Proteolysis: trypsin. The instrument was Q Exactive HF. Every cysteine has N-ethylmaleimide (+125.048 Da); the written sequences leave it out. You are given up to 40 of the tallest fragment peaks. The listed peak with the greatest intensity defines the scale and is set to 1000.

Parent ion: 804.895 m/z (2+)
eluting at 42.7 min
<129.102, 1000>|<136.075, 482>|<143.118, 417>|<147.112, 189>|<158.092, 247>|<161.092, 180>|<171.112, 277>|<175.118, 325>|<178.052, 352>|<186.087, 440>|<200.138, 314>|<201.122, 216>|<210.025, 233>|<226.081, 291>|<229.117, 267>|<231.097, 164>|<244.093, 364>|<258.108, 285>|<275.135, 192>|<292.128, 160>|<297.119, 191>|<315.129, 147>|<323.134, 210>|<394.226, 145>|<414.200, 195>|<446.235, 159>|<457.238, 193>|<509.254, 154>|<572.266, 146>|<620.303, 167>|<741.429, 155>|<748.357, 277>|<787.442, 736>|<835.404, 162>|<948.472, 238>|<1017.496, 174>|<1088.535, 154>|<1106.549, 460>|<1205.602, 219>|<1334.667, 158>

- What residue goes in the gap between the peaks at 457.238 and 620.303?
  They sit 163.065 apart, and that matches tyrosine (Y) (residue mass 163.063).

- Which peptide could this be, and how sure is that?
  {"AKQEYQSLSAVENAA": "confident"}

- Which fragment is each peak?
  imm Y at 136.075, y2 at 161.092, b2 at 200.138, y3-NH3 at 258.108, y3 at 275.135, int. ENA-H2O at 297.119, int. ENA at 315.129, int. AVEN at 414.200, b4 at 457.238, b9-H2O^2 at 509.254, b5 at 620.303, b6 at 748.357, b7 at 835.404, b8 at 948.472, b9-H2O at 1017.496, b10-H2O at 1088.535, b10 at 1106.549, b11 at 1205.602, b12 at 1334.667

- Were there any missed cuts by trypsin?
  Yes; the enzyme missed 1, after K2.

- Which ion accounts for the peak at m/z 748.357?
  You are looking at b6 at m/z 748.357, which corresponds to the first 6 residues (AKQEYQ), charge 1+.

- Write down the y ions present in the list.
  y2 and y3.